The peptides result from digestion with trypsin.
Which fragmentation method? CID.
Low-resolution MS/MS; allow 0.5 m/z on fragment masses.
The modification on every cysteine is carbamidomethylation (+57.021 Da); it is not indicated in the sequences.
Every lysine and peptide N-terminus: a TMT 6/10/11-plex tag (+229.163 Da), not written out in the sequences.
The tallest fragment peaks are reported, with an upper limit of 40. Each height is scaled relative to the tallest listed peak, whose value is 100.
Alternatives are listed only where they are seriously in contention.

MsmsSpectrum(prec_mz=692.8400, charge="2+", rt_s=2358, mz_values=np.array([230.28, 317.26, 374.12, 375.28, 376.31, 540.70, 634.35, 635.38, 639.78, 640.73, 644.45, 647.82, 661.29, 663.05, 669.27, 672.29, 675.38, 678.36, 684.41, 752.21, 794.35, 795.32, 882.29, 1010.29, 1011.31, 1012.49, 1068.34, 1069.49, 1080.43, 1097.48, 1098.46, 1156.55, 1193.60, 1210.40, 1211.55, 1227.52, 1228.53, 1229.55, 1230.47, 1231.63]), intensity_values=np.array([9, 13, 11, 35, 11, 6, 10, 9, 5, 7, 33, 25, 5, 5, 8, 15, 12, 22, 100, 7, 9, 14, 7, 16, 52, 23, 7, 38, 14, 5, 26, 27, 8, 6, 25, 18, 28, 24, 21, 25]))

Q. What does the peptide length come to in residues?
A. The peptide is 10 residues long.

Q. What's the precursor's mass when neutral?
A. By the relation M = (m/z − 1.00728) × 2, M is 1383.665 Da.

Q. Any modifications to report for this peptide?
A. No, none to report.

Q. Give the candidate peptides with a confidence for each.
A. SGPYCSESIR
Confidence: 0.99

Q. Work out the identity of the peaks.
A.
317.26: b1
374.12: b2
375.28: y3
634.35: b4
794.35: b5
1010.29: b7
1011.31: y8
1012.49: y8 isotope
1068.34: y9
1069.49: a8
1097.48: b8
1210.40: b9